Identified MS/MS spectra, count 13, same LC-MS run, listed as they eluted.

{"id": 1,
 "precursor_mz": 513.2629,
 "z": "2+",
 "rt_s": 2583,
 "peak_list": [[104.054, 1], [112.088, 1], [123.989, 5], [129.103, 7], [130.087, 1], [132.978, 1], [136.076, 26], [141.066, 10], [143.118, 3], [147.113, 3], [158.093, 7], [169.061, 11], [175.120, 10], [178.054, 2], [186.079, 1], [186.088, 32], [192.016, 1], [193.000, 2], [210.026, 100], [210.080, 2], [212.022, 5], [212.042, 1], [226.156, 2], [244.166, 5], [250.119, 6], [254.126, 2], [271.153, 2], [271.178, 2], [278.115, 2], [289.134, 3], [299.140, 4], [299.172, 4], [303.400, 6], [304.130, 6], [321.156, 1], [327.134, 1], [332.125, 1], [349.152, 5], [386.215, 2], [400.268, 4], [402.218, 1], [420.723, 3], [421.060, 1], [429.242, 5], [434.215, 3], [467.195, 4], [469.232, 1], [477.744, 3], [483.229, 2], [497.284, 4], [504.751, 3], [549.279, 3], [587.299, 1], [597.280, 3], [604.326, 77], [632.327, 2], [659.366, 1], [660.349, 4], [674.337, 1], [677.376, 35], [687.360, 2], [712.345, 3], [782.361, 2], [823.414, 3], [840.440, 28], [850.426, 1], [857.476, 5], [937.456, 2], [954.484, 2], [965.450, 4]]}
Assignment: ANYYNRPK
Certainty: very high
Lower-ranked matches: n/a
Matched peaks: y5 677.376, b2 186.088, y6 840.440, Imm-Y 136.076, b2-NH3 169.061, a2 158.093, y1-H2O 129.103, y2 244.166, b3 349.152, y3 400.268, y4-NH3 497.284, y5-NH3 660.349, int(YNR) 434.215, y7(2+) 477.744, int(YYNR) 597.280, y6-NH3 823.414, y6(2+) 420.723, y1 147.113, prec-NH3(2+) 504.751, y7 954.484, y7-NH3 937.456, y2-H2O 226.156, b6 782.361, y7-NH3(2+) 469.232, b3-NH3 332.125, y1-NH3 130.087, Imm-R-NH3 112.088, a3 321.156

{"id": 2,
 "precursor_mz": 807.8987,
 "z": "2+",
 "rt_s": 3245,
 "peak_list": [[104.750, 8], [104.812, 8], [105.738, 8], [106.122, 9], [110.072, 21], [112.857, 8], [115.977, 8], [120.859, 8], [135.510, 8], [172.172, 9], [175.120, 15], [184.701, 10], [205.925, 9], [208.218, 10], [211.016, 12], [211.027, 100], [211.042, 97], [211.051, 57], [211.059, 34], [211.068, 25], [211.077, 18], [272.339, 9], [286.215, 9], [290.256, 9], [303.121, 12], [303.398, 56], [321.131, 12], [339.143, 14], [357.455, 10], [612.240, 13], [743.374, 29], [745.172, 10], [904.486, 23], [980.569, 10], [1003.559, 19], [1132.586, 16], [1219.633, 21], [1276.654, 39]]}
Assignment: NSHGSEVTTSQLQAR
Certainty: high
Lower-ranked matches: n/a
Matched peaks: y12 1276.654, y8 904.486, Imm-H 110.072, y11 1219.633, y9 1003.559, y1 175.120, b3 339.143, b6 612.240, b3-H2O 321.131

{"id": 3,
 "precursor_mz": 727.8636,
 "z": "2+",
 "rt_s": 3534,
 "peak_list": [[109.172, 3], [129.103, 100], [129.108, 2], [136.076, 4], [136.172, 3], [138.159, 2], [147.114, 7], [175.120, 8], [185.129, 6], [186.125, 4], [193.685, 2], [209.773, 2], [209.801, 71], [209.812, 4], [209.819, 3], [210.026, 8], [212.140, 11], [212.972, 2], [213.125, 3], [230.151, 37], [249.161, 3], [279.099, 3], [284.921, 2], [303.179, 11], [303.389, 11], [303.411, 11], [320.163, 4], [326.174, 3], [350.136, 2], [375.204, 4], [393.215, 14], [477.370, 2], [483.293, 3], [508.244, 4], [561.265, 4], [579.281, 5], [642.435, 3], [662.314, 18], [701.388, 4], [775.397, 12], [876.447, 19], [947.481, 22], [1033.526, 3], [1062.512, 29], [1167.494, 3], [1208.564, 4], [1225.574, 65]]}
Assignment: TKYDATLTEEQR
Certainty: very high
Lower-ranked matches: n/a
Matched peaks: y10 1225.574, b2 230.151, y9 1062.512, y8 947.481, y7 876.447, y5 662.314, b3 393.215, y6 775.397, b2-H2O 212.140, y2 303.179, y1 175.120, b5 579.281, y4 561.265, b3-H2O 375.204, Imm-Y 136.076, b4 508.244, b2-NH3 213.125, int(YD) 279.099, int(YDA) 350.136

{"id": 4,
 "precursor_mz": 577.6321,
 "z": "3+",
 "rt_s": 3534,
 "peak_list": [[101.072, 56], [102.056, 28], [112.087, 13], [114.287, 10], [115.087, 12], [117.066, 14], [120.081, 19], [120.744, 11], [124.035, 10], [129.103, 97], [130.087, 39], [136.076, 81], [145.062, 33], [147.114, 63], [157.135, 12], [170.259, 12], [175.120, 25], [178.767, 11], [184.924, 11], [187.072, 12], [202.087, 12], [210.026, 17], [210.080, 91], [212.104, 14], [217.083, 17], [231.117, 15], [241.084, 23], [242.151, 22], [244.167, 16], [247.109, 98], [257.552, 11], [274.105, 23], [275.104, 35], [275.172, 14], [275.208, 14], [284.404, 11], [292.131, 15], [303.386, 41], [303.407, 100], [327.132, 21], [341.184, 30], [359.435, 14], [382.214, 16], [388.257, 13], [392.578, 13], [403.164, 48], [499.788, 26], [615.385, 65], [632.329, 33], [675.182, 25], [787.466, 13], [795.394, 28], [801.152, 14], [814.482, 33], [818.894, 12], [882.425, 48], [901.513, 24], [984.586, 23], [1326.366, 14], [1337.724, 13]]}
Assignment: (-17.03)-QYQESQGLAQPDKKK
Certainty: very high
Lower-ranked matches: n/a
Matched peaks: a2 247.109, y1-H2O 129.103, Imm-Y 136.076, y5 615.385, y1 147.114, Imm-Q 101.072, b3 403.164, y1-NH3 130.087, b2 275.104, y7 814.482, int(PDK) 341.184, Imm-E 102.056, y9 984.586, int(GLA) 242.151, y2 275.208
Probably co-isolated: SGESYEDLQK, 2+, precursor 578.26. Ions: b2 145.062, b3 274.105, y2 275.172, y3 388.257, y5 632.329, y6 795.394, y7 882.425

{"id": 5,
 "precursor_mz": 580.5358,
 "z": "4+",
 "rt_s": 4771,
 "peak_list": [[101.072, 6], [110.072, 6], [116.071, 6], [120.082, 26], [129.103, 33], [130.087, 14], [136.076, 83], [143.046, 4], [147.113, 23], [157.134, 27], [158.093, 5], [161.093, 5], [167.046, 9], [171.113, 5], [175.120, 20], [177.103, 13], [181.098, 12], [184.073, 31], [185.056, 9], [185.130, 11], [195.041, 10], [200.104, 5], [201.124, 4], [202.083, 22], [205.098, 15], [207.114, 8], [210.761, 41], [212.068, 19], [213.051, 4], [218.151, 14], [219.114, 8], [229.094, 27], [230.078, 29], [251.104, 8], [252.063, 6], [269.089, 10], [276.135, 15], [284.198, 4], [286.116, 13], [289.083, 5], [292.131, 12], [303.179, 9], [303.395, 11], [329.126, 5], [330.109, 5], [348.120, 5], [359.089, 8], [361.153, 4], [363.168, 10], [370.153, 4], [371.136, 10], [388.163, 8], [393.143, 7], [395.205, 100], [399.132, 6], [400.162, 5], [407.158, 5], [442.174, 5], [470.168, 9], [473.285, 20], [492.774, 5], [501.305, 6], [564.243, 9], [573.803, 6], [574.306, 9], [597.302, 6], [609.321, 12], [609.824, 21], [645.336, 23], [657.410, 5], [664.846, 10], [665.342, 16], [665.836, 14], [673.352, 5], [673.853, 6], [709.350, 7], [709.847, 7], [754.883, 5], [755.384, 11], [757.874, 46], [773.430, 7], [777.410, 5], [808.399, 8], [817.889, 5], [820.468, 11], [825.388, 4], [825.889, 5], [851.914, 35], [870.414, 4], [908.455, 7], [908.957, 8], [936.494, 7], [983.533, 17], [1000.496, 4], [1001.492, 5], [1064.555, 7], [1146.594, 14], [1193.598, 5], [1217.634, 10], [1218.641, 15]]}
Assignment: NNGFAISTPSHEQYKGDGIAGR
Certainty: very high
Lower-ranked matches: n/a
Matched peaks: Imm-Y 136.076, y14(2+) 757.874, y16(2+) 851.914, b2 229.094, Imm-F 120.082, y7 645.336, y1 175.120, y5 473.285, b2-NH3 212.068, int(GFA) 276.135, y12(2+) 665.836, b3 286.116, b3-NH3 269.089, y3 303.179, y17(2+)+i 908.957, y15(2+) 808.399, y13(2+)+i 709.847, y13(2+) 709.350, y8 773.430, y10 1064.555, y9 936.494, y17(2+) 908.455, Imm-Q 101.072, Imm-H 110.072, y11(2+) 597.302, y1-NH3 158.093, y11 1193.598
Probably co-isolated: NDYQAYYYRPSVAK, 3+, precursor 579.95. Ions: y1 147.113, y2 218.151, b2 230.078, b3 393.143, y5 501.305, y6 657.410, y7 820.468, y8 983.533, y9 1146.594, y10 1217.634

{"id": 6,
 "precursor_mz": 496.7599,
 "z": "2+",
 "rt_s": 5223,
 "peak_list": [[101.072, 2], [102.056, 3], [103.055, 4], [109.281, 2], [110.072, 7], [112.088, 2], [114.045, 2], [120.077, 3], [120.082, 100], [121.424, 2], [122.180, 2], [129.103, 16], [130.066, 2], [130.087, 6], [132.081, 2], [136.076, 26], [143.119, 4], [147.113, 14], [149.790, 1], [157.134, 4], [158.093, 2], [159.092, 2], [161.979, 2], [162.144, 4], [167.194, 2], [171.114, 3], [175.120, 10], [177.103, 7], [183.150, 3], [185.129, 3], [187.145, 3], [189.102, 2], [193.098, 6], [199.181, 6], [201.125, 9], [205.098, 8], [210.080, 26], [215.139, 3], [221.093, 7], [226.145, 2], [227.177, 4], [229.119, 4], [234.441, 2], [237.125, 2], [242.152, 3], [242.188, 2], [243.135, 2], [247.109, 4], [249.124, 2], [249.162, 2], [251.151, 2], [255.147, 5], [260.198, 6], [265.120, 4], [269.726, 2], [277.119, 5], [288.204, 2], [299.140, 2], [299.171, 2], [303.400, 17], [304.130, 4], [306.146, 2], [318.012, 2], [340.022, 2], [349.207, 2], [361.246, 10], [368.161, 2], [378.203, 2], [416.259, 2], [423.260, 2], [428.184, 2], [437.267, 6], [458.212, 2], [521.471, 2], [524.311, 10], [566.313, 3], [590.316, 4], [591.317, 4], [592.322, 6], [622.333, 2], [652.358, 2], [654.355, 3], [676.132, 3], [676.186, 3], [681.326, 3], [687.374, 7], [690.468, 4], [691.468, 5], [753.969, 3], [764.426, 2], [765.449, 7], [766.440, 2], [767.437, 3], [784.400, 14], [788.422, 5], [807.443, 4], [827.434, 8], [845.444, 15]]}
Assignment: FGTYYTLK
Certainty: very high
Lower-ranked matches: n/a
Matched peaks: Imm-F 120.082, Imm-Y 136.076, y1-H2O 129.103, y7 845.444, y1 147.113, y4 524.311, y3 361.246, y7-H2O 827.434, b2 205.098, a2 177.103, y5 687.374, y2 260.198, y1-NH3 130.087, y6 788.422, int(TY-H2O) 247.109, int(TY) 265.120, int(TL-CO) 187.145, int(TL) 215.139, y2-H2O 242.188, b3 306.146, int(YTL) 378.203, int(TY-CO) 237.125, int(TYY) 428.184

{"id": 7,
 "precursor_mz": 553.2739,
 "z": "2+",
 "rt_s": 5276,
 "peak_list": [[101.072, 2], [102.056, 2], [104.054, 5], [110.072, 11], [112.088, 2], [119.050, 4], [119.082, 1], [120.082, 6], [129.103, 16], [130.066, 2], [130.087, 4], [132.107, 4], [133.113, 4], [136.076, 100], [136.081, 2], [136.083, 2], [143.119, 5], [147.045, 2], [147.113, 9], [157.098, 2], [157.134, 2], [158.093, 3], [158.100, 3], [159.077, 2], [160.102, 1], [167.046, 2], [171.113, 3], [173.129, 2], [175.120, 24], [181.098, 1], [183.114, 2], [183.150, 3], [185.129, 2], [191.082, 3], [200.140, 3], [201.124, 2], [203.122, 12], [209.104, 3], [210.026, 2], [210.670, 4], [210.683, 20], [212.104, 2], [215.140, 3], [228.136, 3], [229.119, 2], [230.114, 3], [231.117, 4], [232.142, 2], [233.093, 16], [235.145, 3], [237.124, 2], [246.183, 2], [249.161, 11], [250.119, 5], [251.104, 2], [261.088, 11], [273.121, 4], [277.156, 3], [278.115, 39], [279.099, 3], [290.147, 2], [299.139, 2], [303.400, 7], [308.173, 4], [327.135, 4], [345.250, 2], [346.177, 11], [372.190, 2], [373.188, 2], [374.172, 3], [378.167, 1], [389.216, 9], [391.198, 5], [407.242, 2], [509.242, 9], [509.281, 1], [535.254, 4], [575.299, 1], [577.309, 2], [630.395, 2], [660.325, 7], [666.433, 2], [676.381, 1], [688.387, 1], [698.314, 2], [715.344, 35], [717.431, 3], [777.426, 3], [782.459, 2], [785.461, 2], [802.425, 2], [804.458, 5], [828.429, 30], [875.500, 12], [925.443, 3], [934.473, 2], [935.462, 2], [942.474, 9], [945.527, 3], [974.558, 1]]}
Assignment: YNLYYVDR
Certainty: very high
Lower-ranked matches: n/a
Matched peaks: Imm-Y 136.076, b2 278.115, y5 715.344, y6 828.429, y1 175.120, int(LY-CO) 249.161, b2-NH3 261.088, y7 942.474, y3 389.216, b3 391.198, a2 250.119, int(YY) 327.135, y4-NH3 535.254, y2-NH3 273.121, int(NL) 228.136, int(NL-CO) 200.140, int(LY) 277.156, y7-NH3 925.443, y1-NH3 158.093, b3-NH3 374.172, y2 290.147, Imm-R-NH3 112.088, int(YY-CO) 299.139, y3-NH3 372.190, y5-NH3 698.314, b3-H2O 373.188, int(YVD) 378.167

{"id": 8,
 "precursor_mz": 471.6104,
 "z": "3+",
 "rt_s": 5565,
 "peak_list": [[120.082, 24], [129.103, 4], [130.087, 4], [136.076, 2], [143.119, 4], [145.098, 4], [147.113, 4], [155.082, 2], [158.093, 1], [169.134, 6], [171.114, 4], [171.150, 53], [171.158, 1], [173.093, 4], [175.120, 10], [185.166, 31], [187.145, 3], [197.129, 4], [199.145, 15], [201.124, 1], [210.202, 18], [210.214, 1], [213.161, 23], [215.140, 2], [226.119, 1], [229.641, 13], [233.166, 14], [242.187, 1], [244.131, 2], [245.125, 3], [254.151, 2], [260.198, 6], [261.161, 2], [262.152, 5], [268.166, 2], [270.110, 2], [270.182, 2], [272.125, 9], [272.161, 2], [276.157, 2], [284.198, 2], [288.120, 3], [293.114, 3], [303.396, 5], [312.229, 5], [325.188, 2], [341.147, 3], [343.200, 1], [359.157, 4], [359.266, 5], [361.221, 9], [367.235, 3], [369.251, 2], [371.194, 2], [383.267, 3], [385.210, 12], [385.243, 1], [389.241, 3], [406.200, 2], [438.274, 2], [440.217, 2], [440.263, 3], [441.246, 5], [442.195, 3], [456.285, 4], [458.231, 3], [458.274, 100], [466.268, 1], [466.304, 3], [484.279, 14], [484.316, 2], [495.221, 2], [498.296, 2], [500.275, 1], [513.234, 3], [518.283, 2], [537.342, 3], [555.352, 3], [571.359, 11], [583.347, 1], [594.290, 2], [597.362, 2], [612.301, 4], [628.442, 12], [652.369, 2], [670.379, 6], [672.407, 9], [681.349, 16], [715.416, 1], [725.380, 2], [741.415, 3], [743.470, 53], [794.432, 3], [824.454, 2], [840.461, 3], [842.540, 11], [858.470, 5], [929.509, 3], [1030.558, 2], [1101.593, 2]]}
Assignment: LVVATADATLPVSR
Certainty: very high
Lower-ranked matches: n/a
Matched peaks: y4 458.274, a2 185.166, b2 213.161, y4(2+) 229.641, y5 571.359, y1 175.120, y6 672.407, y3 361.221, b7 670.379, y8 858.470, y2 262.152, b3 312.229, y4-NH3 441.246, int(ATAD) 359.157, y4-H2O 440.263, y2-NH3 245.125, b6-H2O 537.342, b5-H2O 466.304, b4 383.267, int(TAD) 288.120, b8 741.415, y8-H2O 840.461, y9 929.509, b6 555.352, b7-H2O 652.369, int(VAT-H2O) 254.151, int(VVA) 270.182, int(ATA) 244.131, b5 484.316, int(TAD-H2O) 270.110, int(VAT) 272.161, b9-H2O 824.454, y11 1101.593, y10 1030.558, int(VATA) 343.200, int(ATA-H2O) 226.119, y1-NH3 158.093

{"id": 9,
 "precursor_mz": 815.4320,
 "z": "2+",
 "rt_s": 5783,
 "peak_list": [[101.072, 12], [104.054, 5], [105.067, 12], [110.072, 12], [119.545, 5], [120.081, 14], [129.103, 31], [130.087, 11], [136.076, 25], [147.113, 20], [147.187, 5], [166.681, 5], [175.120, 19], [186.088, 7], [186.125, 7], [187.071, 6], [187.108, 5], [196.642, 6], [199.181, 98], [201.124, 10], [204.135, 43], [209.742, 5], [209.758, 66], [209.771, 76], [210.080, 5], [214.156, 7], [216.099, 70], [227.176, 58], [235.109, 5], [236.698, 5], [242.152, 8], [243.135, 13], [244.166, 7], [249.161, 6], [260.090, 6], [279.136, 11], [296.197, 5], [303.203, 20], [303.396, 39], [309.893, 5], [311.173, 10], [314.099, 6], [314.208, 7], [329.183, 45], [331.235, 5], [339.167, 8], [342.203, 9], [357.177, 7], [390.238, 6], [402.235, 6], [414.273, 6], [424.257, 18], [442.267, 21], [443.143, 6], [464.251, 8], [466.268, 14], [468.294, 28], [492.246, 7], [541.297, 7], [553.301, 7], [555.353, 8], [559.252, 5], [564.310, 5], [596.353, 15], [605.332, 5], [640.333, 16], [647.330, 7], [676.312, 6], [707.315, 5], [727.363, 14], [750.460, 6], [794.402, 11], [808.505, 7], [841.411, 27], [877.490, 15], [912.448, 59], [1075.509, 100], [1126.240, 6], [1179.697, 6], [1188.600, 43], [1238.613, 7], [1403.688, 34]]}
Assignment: LISQLYANSSSYVGK
Certainty: very high
Lower-ranked matches: n/a
Matched peaks: y10 1075.509, a2 199.181, int(SQ) 216.099, y9 912.448, b2 227.176, int(ISQ) 329.183, y11 1188.600, y2 204.135, y13 1403.688, y1-H2O 129.103, y8 841.411, Imm-Y 136.076, b4 442.267, y3 303.203, y1 147.113, b4-H2O 424.257, y6 640.333, y4 466.268, y7 727.363, Imm-Q 101.072, y1-NH3 130.087, int(IS) 201.124, int(ISQ-H2O) 311.173, b5 555.353, int(QL) 242.152, int(AN) 186.088, int(SQLY) 492.246, b3 314.208, y2-H2O 186.125, y5 553.301, int(QL-CO) 214.156, a4 414.273, y2-NH3 187.108, b3-H2O 296.197, int(YA) 235.109

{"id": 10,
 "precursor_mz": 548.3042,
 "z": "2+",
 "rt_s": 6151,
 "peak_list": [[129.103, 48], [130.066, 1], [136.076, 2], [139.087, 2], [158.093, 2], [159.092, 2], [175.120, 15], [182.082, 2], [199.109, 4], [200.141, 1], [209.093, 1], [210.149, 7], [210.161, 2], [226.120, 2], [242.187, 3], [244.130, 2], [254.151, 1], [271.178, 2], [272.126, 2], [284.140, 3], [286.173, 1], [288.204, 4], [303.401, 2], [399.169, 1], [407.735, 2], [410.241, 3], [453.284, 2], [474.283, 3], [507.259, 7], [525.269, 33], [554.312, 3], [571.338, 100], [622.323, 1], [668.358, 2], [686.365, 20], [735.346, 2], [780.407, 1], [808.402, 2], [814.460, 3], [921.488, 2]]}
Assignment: (-17.03)-QGLKDPWLR
Certainty: very high
Lower-ranked matches: n/a
Matched peaks: y4 571.338, b5 525.269, y5 686.365, y1 175.120, b5-H2O 507.259, y2 288.204, int(LK) 242.187, b4 410.241, y6 814.460, int(PW) 284.140, y3 474.283, y4-NH3 554.312, b7 808.402, y6(2+) 407.735, int(KD) 244.130, b8 921.488, y5-H2O 668.358, y2-NH3 271.178, Imm-W 159.092, y1-NH3 158.093, a3 254.151, b6 622.323, a7 780.407, int(DPW) 399.169, y4(2+) 286.173

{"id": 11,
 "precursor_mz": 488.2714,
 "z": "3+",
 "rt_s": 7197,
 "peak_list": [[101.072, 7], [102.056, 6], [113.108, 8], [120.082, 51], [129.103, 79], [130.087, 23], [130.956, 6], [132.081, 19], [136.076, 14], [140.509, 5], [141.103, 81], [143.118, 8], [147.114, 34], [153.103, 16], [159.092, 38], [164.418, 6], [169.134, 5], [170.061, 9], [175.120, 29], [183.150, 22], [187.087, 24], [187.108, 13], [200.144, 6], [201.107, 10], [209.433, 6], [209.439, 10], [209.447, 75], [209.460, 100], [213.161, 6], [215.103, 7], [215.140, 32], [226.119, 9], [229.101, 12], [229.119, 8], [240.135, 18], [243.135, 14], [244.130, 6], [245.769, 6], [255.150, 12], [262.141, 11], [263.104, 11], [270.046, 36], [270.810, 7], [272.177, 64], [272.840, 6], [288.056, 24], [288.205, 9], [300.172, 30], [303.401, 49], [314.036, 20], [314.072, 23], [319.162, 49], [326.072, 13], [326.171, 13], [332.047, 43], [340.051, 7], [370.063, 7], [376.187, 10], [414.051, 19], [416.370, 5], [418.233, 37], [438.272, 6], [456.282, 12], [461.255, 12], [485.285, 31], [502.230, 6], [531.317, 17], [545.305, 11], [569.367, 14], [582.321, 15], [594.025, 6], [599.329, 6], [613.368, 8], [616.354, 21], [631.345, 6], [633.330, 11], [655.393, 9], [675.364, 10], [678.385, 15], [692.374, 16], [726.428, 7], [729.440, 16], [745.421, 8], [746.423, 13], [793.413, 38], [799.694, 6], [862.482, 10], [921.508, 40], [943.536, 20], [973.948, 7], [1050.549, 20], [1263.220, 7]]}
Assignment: LWLEKDFLVGDK
Certainty: very high
Lower-ranked matches: n/a
Matched peaks: y1-H2O 129.103, a2 272.177, Imm-F 120.082, y3 319.162, y8 921.508, y7 793.413, Imm-W 159.092, y4 418.233, y1 147.114, b2 300.172, y1-NH3 130.087, y9 1050.549, y5 531.317, y6 678.385, y10(2+) 582.321, y8(2+) 461.255, y2 262.141, int(DFL) 376.187, y4-NH3(2+) 201.107, y11(2+) 675.364, Imm-E 102.056, y2-H2O 244.130

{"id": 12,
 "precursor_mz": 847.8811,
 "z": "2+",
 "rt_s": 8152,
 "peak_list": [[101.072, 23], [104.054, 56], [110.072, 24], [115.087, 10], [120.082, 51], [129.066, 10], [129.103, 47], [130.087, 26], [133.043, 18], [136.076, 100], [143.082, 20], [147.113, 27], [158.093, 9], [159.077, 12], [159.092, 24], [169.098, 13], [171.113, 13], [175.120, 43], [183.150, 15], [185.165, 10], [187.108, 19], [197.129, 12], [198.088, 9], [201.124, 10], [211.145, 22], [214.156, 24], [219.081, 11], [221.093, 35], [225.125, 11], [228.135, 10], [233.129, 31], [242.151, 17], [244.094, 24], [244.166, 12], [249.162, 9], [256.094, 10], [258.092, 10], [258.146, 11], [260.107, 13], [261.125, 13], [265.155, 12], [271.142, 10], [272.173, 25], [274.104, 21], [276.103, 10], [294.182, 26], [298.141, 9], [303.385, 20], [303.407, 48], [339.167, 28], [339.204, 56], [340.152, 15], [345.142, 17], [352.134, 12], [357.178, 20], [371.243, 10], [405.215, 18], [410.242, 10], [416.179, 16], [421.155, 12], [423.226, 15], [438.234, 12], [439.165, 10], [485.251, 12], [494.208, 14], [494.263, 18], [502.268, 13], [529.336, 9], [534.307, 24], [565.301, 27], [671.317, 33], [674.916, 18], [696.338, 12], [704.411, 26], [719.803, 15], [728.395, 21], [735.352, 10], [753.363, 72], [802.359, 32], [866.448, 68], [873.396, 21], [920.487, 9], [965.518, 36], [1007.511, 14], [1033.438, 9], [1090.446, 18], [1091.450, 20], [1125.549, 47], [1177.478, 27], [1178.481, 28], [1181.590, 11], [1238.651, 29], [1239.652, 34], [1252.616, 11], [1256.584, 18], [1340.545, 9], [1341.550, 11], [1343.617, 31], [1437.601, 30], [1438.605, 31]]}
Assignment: YGMSMC(+57.02)VLGMAAEFK
Certainty: very high
Lower-ranked matches: n/a
Matched peaks: Imm-Y 136.076, y7 753.363, y8 866.448, Imm-M 104.054, Imm-F 120.082, y10 1125.549, y1-H2O 129.103, y9 965.518, b2 221.093, y12 1343.617, y1 147.113, y5 565.301, y1-NH3 130.087, y2 294.182, y3-H2O 405.215, y4 494.263, Imm-C(cam) 133.043, y11 1256.584, y3 423.226, int(GMA) 260.107, b3 352.134, b4-H2O 421.155, y6 696.338, int(GMS-H2O) 258.092, b4 439.165, int(GMS) 276.103, y7-H2O 735.352

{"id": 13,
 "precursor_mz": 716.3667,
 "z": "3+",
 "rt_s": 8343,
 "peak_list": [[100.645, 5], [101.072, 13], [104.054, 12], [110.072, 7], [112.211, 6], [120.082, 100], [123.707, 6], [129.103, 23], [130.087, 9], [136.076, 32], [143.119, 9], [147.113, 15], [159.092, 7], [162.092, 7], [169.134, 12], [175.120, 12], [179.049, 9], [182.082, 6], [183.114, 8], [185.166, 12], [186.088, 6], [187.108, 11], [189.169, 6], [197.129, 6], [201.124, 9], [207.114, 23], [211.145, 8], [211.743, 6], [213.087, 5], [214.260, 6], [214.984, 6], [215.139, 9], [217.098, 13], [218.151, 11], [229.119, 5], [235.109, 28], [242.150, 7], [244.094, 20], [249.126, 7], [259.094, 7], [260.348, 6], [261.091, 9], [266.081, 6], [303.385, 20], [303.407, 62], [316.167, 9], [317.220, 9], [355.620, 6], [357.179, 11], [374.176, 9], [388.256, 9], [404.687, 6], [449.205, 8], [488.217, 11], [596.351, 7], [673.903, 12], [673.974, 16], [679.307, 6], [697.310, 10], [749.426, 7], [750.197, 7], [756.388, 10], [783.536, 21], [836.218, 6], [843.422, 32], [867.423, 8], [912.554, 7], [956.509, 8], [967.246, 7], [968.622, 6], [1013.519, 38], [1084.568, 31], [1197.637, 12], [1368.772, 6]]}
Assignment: FSVDQLMELAGLSC(+57.02)AHAVAK
Certainty: high
Lower-ranked matches: n/a
Matched peaks: Imm-F 120.082, y10 1013.519, y8 843.422, y11 1084.568, b2 235.109, a2 207.114, y1-H2O 129.103, int(DQ) 244.094, y1 147.113, b2-H2O 217.098, Imm-Q 101.072, y12 1197.637, Imm-M 104.054, int(DQL) 357.179, int(SV) 187.108, int(DQLM) 488.217, y2 218.151, y7 756.388, int(LME) 374.176, y3 317.220, y2-NH3 201.124, y1-NH3 130.087, int(ME) 261.091, b3-H2O 316.167, y4 388.256, y9 956.509, b4 449.205, y6 596.351, int(QL) 242.150, Imm-H 110.072

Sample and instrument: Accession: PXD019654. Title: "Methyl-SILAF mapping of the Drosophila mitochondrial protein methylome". Source species: Drosophila melanogaster. The proteins had been digested by trypsin. These are HCD spectra.